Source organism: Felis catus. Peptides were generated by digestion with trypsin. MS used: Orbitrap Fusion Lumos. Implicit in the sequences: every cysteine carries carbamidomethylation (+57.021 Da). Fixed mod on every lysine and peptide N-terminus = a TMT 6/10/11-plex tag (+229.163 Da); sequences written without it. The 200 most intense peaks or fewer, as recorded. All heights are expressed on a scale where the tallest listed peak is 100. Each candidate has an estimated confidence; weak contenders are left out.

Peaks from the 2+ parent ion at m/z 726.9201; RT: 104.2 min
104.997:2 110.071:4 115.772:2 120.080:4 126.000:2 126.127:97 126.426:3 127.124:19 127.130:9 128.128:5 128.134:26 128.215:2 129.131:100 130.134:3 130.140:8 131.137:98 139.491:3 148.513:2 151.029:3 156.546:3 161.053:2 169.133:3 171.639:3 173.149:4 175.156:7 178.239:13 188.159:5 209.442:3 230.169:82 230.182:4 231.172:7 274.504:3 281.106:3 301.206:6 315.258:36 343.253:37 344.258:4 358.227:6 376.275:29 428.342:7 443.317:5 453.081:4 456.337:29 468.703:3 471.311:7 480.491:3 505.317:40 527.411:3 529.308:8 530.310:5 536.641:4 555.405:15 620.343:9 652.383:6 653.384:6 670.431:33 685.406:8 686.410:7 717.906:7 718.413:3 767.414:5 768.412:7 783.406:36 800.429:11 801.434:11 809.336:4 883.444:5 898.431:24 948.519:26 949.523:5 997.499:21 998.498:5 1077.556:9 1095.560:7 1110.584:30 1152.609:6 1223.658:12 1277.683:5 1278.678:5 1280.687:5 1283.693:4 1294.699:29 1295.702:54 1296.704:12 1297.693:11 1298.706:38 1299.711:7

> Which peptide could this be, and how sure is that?
ILVDYDEK (near certain)

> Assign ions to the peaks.
tag reporter at 129.131; tag reporter at 131.137; tag reporter at 126.127; whole tag at 230.169; y2+ at 505.317; b1+ at 343.253; y4+ at 783.406; a1+ at 315.258; b4+ at 670.431; y7+ at 1110.584; b2+ at 456.337; y1+ at 376.275; tag reporter at 128.134; b6+ at 948.519; y5+ at 898.431; y6+ at 997.499; tag reporter at 127.124; b3+ at 555.405; y3+ at 620.343; b7+ at 1077.556; tag reporter at 127.130; tag reporter at 130.140; whole tag M+1 at 231.172; a2+ at 428.342; p-H2O++ at 717.906; b6+ M+1 at 949.523; y6+ M+1 at 998.498; tag reporter at 128.128; b1+ M+1 at 344.258; p-H2O++ M+1 at 718.413; tag reporter at 130.134; a3+ at 527.411

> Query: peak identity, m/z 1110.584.
The peak at m/z 1110.584 comes from y7+, that is, the last 7 residues (LVDYDEK), charge 1+.